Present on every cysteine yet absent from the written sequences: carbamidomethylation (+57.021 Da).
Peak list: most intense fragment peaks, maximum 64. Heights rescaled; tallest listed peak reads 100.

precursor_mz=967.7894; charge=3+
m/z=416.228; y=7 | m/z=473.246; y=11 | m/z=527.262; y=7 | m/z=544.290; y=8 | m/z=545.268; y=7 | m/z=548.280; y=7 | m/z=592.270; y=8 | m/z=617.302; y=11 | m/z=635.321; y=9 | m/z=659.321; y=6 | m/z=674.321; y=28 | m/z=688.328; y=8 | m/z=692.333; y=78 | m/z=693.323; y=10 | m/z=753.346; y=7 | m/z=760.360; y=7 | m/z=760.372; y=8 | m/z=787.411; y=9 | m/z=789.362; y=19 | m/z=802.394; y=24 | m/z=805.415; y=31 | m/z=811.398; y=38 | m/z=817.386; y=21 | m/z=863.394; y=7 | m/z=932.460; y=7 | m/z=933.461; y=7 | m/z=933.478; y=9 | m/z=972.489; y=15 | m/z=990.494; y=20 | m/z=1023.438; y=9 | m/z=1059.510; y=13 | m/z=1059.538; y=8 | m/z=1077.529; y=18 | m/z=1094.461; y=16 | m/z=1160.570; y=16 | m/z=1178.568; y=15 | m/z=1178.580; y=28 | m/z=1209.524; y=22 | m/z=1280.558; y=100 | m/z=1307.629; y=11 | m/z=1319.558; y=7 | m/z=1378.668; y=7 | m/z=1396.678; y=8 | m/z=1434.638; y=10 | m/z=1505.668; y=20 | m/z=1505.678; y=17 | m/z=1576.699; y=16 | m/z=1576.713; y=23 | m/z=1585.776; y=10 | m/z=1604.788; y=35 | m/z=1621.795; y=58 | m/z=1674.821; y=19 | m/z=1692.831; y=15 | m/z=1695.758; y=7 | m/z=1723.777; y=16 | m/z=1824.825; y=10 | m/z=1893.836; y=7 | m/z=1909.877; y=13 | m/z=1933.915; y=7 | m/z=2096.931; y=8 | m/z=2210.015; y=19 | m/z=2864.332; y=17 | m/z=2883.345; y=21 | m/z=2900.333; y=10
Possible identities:
1) SVCSSTDKSAWAPGAAFTSGQIGSGTGTGR	0.90
Mods: only the fixed ones
Elemental formula: C120H189N37O45S
Monoisotopic mass: 2900.3359 Da
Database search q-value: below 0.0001
Protein match: T9SS C-terminal target domain-containing protein (D1632_17425, A0A3M7L956)
Residues: 280-309
Precursor neutral mass: 2900.346 Da
Order taken from the database: S1-A10, P13-G14, G25-R30
Fragment assignments:
y6 548.280
y7 635.321
y8 692.333
y9 805.415
y10 933.478
y11 990.494
y12 1077.529
y13 1178.580
y15 1396.678
y18 1621.795
y18 2+ 811.398
y19 1692.831
b10 1023.438
b11 1209.524
b12 1280.558
b14 1434.638
b15 1505.668
b15 2+ 753.346
b16 1576.713
b17 1723.777
b18 1824.825
b21 2096.931
b22 2210.015
y5-H2O 473.246
y7-H2O 617.302
y8-H2O 674.321
y9-H2O 787.411
y11-H2O 972.489
y12-H2O 1059.510
y13-H2O 1160.570
y14-H2O 1307.629
y15-H2O 1378.668
y18-NH3 1604.788
y18-H2O 2+ 802.394
y19-H2O 1674.821
b19-H2O 1893.836

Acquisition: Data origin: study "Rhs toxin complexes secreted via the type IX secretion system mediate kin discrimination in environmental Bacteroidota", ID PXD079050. The sample material stems from Chryseobacterium nematophagum. Sample details: material: culture supernatant (secreted proteins); genotype: wild type; time: overnight culture; extract: TCA precipitation. The protein sample was treated with trypsin for digestion. The data come from timsTOF HT.